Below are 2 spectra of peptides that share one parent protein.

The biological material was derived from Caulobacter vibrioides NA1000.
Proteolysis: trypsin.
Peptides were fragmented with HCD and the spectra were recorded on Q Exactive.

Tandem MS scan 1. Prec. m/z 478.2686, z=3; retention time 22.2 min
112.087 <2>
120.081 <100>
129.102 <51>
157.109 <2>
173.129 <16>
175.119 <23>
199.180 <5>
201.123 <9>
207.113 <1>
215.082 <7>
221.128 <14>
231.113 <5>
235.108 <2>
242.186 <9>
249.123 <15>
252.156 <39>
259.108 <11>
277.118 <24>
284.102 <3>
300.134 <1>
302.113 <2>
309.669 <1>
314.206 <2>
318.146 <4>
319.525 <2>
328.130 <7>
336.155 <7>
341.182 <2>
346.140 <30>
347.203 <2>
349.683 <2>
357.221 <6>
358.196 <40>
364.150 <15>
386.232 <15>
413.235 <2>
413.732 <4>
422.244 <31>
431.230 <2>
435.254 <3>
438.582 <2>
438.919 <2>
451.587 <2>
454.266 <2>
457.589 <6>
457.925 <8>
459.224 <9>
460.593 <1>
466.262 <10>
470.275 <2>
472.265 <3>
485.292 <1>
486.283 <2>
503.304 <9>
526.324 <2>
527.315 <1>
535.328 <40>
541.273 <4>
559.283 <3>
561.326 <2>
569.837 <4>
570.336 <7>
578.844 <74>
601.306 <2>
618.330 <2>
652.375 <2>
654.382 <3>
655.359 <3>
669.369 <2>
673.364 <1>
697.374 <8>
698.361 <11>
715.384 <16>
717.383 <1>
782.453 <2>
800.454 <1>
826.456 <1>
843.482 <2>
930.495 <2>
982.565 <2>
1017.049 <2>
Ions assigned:
m/z 175.119: y1
m/z 503.304: y4
m/z 252.156: y4++
m/z 618.330: y5
m/z 309.669: y5++
m/z 715.384: y6
m/z 358.196: y6++
m/z 843.482: y7
m/z 422.244: y7++
m/z 535.328: y9++
m/z 357.221: y9+++
m/z 578.844: y10++
m/z 386.232: y10+++
m/z 652.375: y11++
m/z 435.254: y11+++
m/z 277.118: b2
m/z 364.150: b3
m/z 930.495: b8
m/z 157.109: y1-H2O
m/z 485.292: y4-H2O
m/z 486.283: y4-NH3
m/z 601.306: y5-NH3
m/z 697.374: y6-H2O
m/z 698.361: y6-NH3
m/z 349.683: y6-NH3++
m/z 826.456: y7-NH3
m/z 413.235: y7-H2O++
m/z 413.732: y7-NH3++
m/z 470.275: y8-NH3++
m/z 526.324: y9-H2O++
m/z 569.837: y10-H2O++
m/z 570.336: y10-NH3++
m/z 259.108: b2-H2O
m/z 346.140: b3-H2O
m/z 459.224: b4-H2O
m/z 249.123: a2
m/z 336.155: a3
m/z 472.265: p-H2O+++
m/z 173.129: SI-CO internal
m/z 201.123: SI internal
m/z 207.113: FS-CO internal
m/z 235.108: FS internal
m/z 242.186: IK internal
m/z 314.206: SII internal
m/z 341.182: KPD internal
m/z 454.266: IKPD internal
m/z 541.273: PDATR internal
m/z 112.087: imm(R-NH3)
m/z 120.081: imm(F)
First choice: [+27.9949]-TFSIIKPDATRR (fairly high, 90%)

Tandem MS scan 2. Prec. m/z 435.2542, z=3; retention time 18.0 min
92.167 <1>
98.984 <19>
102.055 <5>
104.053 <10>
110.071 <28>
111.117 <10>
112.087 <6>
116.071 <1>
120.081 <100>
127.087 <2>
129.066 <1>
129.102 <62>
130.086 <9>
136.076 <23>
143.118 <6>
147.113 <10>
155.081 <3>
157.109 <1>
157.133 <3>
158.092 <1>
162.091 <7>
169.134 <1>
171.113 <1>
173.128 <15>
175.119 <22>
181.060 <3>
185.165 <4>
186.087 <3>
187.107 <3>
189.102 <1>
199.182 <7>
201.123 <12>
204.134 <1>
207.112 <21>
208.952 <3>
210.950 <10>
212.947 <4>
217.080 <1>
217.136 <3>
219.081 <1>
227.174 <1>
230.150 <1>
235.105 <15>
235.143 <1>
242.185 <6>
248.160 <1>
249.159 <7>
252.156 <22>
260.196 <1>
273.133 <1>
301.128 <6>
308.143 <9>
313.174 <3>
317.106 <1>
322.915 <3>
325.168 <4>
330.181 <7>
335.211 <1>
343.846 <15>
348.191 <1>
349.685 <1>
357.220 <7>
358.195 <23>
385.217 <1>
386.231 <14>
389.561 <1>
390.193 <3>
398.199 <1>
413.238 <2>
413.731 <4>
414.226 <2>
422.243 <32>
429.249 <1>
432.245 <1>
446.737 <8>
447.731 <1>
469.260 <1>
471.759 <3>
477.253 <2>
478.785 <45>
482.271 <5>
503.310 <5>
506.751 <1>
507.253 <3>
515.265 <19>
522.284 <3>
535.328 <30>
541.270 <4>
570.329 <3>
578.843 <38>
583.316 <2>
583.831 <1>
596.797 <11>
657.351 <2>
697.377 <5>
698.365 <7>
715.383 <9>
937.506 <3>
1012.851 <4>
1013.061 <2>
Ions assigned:
m/z 175.119: y1
m/z 503.310: y4
m/z 252.156: y4++
m/z 715.383: y6
m/z 358.195: y6++
m/z 422.243: y7++
m/z 478.785: y8++
m/z 535.328: y9++
m/z 357.220: y9+++
m/z 578.843: y10++
m/z 386.231: y10+++
m/z 235.105: b2
m/z 348.191: b3
m/z 157.109: y1-H2O
m/z 158.092: y1-NH3
m/z 697.377: y6-H2O
m/z 349.685: y6-NH3++
m/z 413.238: y7-H2O++
m/z 413.731: y7-NH3++
m/z 570.329: y10-NH3++
m/z 330.181: b3-H2O
m/z 207.112: a2
m/z 429.249: p-H2O+++
m/z 173.128: SI-CO internal
m/z 199.182: II-CO internal
m/z 201.123: SI internal
m/z 227.174: II internal
m/z 242.185: IK internal
m/z 541.270: PDATR internal
m/z 112.087: imm(R-NH3)
m/z 120.081: imm(F)
First choice: FSIIKPDATRR (high, 99%)

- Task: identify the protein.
  Nucleoside diphosphate kinase (ndk, B8GW43).

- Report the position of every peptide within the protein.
  TFSIIKPDATRR (5-16), FSIIKPDATRR (6-16).

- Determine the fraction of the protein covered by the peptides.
  That is 12 of 139 residues, so 9%.